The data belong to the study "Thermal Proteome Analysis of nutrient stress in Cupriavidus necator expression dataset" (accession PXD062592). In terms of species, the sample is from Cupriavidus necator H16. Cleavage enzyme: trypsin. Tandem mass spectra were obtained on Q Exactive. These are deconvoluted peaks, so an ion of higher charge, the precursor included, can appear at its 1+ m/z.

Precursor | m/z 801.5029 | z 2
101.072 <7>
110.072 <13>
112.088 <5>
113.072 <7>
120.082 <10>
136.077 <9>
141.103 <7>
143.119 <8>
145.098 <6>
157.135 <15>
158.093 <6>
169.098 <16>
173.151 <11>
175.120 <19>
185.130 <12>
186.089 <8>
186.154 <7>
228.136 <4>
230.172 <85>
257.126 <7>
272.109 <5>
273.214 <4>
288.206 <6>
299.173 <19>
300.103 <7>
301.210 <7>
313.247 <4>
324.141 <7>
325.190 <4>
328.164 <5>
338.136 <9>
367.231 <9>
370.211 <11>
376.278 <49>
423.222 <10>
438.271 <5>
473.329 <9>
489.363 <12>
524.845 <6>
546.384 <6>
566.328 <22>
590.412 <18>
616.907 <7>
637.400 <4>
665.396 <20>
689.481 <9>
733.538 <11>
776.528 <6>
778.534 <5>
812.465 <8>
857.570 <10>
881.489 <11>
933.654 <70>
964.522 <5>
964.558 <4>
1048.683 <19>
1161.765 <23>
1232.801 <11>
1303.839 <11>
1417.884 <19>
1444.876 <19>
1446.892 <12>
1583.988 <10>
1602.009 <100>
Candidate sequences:
#1 ALNAALDSIK(tmt)K(tmt): confident, 99%
Mods: a TMT 6/10/11-plex tag on K10 and a TMT 6/10/11-plex tag on K11
Theoretical neutral mass: 1600.9918 Da
Precursor error: -0.3 ppm
Backbone bonds with an ion: 8 of 10
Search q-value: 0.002
Protein match: DNA-binding protein HU family (hupB3, Q0K1U9)
Protein positions: 24-34
Taxon: Cupriavidus necator
Measured neutral mass: 1600.991 Da
Order taken from the database: A1-L2, S8-I9
Assignments: a2 at 157.135, b2 at 185.130, cleaved tag at 230.172, internal NAA at 257.126, b3 at 299.173, b4 at 370.211, y1 at 376.278, y5++ at 524.845, y7++ at 616.907, y2 at 733.538, y4 at 933.654, y5 at 1048.683, y6 at 1161.765, y7 at 1232.801, y8 at 1303.839, y9 at 1417.884, p at 1602.009